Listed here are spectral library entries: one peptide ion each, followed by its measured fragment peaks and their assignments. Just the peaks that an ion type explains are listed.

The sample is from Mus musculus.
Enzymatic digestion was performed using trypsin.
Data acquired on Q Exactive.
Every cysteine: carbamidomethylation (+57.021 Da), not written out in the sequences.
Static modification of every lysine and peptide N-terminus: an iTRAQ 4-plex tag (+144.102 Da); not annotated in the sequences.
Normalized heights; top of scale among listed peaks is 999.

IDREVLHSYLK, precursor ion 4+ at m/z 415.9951
```
110.071	921 = imm(H)
136.076	510 = imm(Y)
145.108	297 = intact tag
258.193	46 = b1
265.164	51 = b3++
291.215	999 = y1
329.686	232 = b4++
345.225	128 = a2
373.218	54 = b2
379.220	278 = b5++
404.299	751 = y2
435.762	312 = b6++
504.291	67 = b7++
567.364	82 = y3
641.337	61 = b4-NH3
654.396	81 = y4
658.364	80 = b4
729.438	98 = a5
757.434	216 = b5
842.522	154 = a6
870.517	178 = b6
```
ID confidence: high

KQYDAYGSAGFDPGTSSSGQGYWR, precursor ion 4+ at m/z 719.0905
```
120.081	528 = imm(F)
136.076	534 = imm(Y)
145.108	134 = intact tag
155.082	199 = int PG
159.092	126 = imm(W)
175.119	304 = y1
177.102	143 = int GF-CO
205.097	85 = int GF
238.118	154 = int PGT-H2O
256.129	119 = int PGT
263.102	94 = int FD
320.124	98 = int GFD
344.172	155 = y2-NH3
361.199	135 = y2
412.231	999 = b4++
447.750	582 = b5++
529.281	259 = b6++
557.792	503 = b7++
581.283	304 = y4
592.303	549 = b8-H2O++
601.309	349 = b8++
627.822	214 = b9-H2O++
636.829	104 = b9++
665.338	263 = b10++
708.428	74 = b3
709.343	106 = y5
766.364	379 = y6
796.386	190 = b12++
823.456	500 = b4
853.395	382 = y7
894.494	310 = b5
940.427	343 = y8
1027.460	357 = y9
1029.560	75 = a6
1057.561	137 = b6
1114.581	107 = b7
1128.508	94 = y10
1167.516	89 = y11-H2O
1185.527	170 = y11
1264.571	88 = y12-H2O
1282.580	92 = y12
```
ID confidence: high

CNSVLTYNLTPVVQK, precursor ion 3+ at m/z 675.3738
```
136.076	691 = imm(Y)
145.108	253 = intact tag
169.134	296 = int PV-CO
197.128	294 = int PV
200.140	55 = int NL-CO
215.139	75 = int LT
228.134	76 = int NL
237.123	125 = int TY-CO
265.118	56 = int TY
278.113	139 = int YN
291.215	705 = y1
296.196	65 = int PVV
305.140	97 = b1
357.735	144 = y5++
379.161	65 = int TYN
401.263	146 = y2-H2O
402.246	354 = y2-NH3
419.183	83 = b2
419.273	354 = y2
488.205	231 = b3-H2O
506.215	343 = b3
518.342	675 = y3
577.288	132 = a4
587.273	394 = b4-H2O
605.283	593 = b4
617.411	177 = y4
714.464	999 = y5
718.368	611 = b5
801.405	595 = b6-H2O
815.512	207 = y6
819.416	206 = b6
964.464	99 = b7-H2O
1096.521	157 = b8
```
ID confidence: high

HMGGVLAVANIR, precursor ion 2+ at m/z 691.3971
```
110.071	179 = imm(H)
145.108	390 = intact tag
158.092	88 = y1-NH3
175.119	475 = y1
254.173	78 = a1
271.177	79 = y2-NH3
282.168	186 = b1
285.155	61 = int VAN
288.203	50 = y2
370.206	66 = b6++
385.218	108 = a2
398.240	115 = int VANI
402.244	67 = y3
405.725	59 = b7++
473.283	97 = y4
527.251	127 = b4
572.354	80 = y5
598.328	81 = a5
626.319	153 = b5
643.389	164 = y6
739.404	129 = b6
756.473	215 = y7
810.440	123 = b7
855.540	63 = y8
912.561	124 = y9
969.584	667 = y10
1100.624	999 = y11
```
ID confidence: high